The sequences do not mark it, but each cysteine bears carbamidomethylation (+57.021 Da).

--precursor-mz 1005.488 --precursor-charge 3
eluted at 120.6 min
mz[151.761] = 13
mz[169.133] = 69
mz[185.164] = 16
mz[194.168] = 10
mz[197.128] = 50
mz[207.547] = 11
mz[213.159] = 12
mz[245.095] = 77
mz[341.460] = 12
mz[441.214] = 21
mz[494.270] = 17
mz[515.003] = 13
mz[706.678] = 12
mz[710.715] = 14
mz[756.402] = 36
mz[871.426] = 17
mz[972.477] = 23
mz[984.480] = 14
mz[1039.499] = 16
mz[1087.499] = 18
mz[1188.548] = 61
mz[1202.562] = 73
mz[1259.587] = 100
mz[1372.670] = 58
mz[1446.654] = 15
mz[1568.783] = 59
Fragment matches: 245.095 is internal-PM(+15.99), 494.270 is y(4)+, 756.402 is y(6)+, 871.426 is y(7)+, 972.477 is y(8)+, 1087.499 is y(9)+, 1188.548 is b(10)+, 1259.587 is y(11)+, 1372.670 is y(12)+
Best hit: VVDNPEKNEYPM(+15.99)PIIATDTDYVYVGR
Assignment confidence: 0.90
Monoisotopic mass: 3013.4379 Da
Bonds covered: 8 of 25
Protein match: Aspartate-semialdehyde dehydrogenase (asd, B9L8X2)
Location: 276-301
Observed mass: 3013.442 Da
Stretches of unproven order: V1-Y10, P11-I14, A16-T17, Y21-V22, Y23-R26

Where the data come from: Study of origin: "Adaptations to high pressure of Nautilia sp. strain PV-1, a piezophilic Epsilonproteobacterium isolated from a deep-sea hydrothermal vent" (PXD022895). Sampled organism(s): Nautilia sp. PV-1. Sample details: strain: PV-1; material: cells; genome: NZ_CP026530. Digestion enzyme: trypsin. The instrument in this experiment was Q Exactive HF.